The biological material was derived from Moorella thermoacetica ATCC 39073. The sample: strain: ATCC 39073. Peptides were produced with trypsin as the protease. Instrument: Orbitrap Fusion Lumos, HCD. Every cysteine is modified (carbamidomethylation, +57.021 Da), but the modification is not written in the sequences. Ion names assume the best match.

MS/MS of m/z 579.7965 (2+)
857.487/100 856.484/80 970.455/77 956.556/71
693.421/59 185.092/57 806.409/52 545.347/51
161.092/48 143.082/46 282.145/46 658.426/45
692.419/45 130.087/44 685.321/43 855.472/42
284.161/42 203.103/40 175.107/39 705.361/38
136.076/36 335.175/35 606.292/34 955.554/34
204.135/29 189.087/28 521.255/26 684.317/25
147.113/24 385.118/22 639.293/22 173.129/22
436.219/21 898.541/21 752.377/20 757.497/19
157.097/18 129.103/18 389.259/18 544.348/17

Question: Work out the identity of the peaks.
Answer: 147.113 [y1]; 606.292 [y5]; 705.361 [y6]; 806.409 [y7]; 282.145 [b3]; 129.103 [y1-H2O]; 130.087 [y1-NH3]; 335.175 [b4-H2O]; 436.219 [b5-H2O]

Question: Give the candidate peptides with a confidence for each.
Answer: (-17.03)-QVAATVQEMAK
Posterior probability: 0.99

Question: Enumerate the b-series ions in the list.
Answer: b3.

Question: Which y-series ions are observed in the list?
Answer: y1, y5, y6 and y7.

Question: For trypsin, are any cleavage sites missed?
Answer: Zero missed sites.